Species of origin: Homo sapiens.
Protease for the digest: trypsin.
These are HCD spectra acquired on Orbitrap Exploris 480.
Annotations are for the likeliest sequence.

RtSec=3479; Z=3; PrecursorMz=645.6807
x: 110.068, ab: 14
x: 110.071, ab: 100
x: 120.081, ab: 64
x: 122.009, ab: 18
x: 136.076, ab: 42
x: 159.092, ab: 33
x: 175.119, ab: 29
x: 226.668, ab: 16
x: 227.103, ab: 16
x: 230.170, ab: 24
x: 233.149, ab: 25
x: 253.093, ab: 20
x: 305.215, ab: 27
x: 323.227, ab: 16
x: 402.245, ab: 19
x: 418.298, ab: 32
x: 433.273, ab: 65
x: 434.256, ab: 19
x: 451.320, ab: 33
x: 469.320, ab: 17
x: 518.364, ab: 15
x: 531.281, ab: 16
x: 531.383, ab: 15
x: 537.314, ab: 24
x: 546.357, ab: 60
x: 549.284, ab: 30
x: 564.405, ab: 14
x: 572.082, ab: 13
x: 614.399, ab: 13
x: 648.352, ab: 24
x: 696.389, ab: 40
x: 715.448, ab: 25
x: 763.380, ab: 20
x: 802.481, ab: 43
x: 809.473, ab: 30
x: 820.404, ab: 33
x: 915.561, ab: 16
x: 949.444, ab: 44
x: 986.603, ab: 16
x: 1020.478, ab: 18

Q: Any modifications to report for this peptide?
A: Yes, the peptide has a TMTpro tag on the N-terminus.

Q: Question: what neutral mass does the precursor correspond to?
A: Computed: 1934.020 Da. Method: (m/z − 1.00728) × 3.

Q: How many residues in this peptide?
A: 15 residues in total.

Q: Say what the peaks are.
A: 175.119 y1 | 402.245 y3 | 614.399 y5 | 715.448 y6 | 802.481 y7 | 915.561 y8 | 986.603 y9 | 434.256 b1 | 549.284 b2 | 648.352 b3 | 763.380 b4 | 820.404 b5 | 949.444 b6 | 1020.478 b7 | 531.281 b2-H2O | 305.215 whole tag

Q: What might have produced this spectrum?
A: (+304.21)-EDVDGEALSTLVLNR
Assignment confidence: very strong, 99%
Competing matches: none

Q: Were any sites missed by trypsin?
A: It has none.

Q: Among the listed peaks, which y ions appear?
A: y1, y3, y5, y6, y7, y8 and y9.

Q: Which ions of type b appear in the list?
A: b1, b2, b3, b4, b5, b6 and b7.